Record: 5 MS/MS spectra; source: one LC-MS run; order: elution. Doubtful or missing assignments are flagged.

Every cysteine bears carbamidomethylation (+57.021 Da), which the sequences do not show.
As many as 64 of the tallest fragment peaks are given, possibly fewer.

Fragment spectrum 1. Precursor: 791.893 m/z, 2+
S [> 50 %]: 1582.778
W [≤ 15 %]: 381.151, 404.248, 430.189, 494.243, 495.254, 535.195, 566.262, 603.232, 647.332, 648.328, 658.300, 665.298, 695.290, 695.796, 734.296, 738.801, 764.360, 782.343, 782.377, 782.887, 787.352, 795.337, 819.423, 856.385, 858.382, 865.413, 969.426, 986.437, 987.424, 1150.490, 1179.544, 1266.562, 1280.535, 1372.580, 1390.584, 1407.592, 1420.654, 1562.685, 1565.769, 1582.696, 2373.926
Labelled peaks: 381.151 [b4], 404.248 [y4], 494.243 [b5], 647.332 [y7], 665.298 [b7], 764.360 [b8], 782.887 [prec-H2O^2+], 819.423 [y9], 865.413 [b9], 1179.544 [b13], 1266.562 [b14], 1582.778 [prec]
Call: HAGDLGNVTAGADSVAK
Confidence in the match: good, 90%
Mods: none | Formula: C65H107N21O25 | Cleavages seen: 8 of 16

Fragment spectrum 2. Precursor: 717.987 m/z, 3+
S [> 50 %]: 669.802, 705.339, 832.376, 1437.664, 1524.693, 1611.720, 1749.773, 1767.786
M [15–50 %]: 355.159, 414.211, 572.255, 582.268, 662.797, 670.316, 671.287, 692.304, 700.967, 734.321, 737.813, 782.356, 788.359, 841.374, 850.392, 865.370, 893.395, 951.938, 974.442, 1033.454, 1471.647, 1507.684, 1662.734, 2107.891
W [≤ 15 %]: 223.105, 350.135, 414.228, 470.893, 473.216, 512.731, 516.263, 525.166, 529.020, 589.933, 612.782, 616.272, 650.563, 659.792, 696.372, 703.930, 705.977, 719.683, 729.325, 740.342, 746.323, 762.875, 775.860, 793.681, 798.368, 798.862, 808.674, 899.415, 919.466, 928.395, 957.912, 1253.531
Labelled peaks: 350.135 [y3-NH3], 414.211 [b3], 612.782 [b11^2+], 669.802 [b12^2+], 841.374 [b16-NH3^2+], 893.395 [b17^2+], 928.395 [y9], 1437.664 [b13], 1507.684 [b14-NH3], 1524.693 [b14], 1611.720 [b15], 1767.786 [b17-H2O]
Call: YIHTNWTGHGGNVSSSSYNA
Confidence in the match: good, 90%
Mods: none | Formula: C93H130N28O32 | Cleavages seen: 7 of 19

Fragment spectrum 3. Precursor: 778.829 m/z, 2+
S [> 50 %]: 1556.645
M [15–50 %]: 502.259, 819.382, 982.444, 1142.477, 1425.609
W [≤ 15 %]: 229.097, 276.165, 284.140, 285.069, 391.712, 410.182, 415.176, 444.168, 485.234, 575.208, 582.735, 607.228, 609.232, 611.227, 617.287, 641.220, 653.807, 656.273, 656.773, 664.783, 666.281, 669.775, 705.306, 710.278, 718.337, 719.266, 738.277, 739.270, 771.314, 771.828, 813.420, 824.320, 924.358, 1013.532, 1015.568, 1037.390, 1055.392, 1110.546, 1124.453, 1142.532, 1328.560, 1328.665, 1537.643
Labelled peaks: 229.097 [b2], 276.165 [y2], 284.140 [internal PW], 415.176 [b3], 444.168 [internal PWC], 485.234 [y4-NH3], 502.259 [y4], 575.208 [b4], 607.228 [internal PWCY], 611.227 [internal WCYT], 617.287 [y5], 656.273 [y10-NH3^2+], 656.773 [y10-NH3^2+ 13C], 664.783 [y10^2+], 710.278 [a5], 718.337 [y6], 738.277 [b5], 819.382 [y7], 982.444 [y8], 1037.390 [b8-H2O], 1055.392 [b8], 1124.453 [y9-H2O], 1142.477 [y9], 1328.560 [y10], 1425.609 [y11], 1556.645 [prec]
Call: MPWCYTTDPETR
Confidence in the match: firm, 99%
Mods: only the fixed ones | Formula: C67H97N17O22S2 | Cleavages seen: 9 of 11

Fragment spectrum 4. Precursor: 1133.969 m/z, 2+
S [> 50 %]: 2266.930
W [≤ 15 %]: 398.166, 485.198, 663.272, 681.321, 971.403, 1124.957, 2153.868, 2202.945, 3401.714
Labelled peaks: 398.166 [b4], 485.198 [b5], 663.272 [y5], 681.321 [b7], 1124.957 [prec-H2O^2+], 2266.930 [prec]
Call: NPDASPVPWCYTTDPDM[Oxidation]ER
Confidence in the match: tentative, 60%

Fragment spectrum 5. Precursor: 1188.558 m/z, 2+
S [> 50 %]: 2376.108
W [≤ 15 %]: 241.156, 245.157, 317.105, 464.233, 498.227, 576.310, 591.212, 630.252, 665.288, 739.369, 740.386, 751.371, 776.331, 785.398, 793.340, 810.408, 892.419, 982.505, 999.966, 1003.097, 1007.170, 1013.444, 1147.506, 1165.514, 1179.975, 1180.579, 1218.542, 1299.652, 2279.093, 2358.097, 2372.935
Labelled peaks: 576.310 [y5], 665.288 [b6], 739.369 [y6], 776.331 [b7-NH3], 793.340 [b7], 810.408 [y7], 892.419 [b8], 982.505 [y9], 1147.506 [b11-H2O], 1165.514 [b11], 1218.542 [b12-H2O], 2376.108 [prec]
Call: TYNTNAQVADSAGTATAYLCGVK
Confidence in the match: good, 90%
Mods: only the fixed ones | Formula: C100H158N28O37S | Cleavages seen: 8 of 22

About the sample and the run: The study characterises the proteome of rainbow trout coelomic fluid and looks for proteins that explain why salmonid eggs stay viable after ovulation. Coelomic fluid from three salmonid species was compared with ovarian fluid from non-salmonid fishes. Rainbow trout coelomic fluid was also fractionated by gel filtration and anion exchange, and the fractions that preserved egg viability were analysed. The sample was digested using trypsin. Analysis was carried out on timsTOF Pro.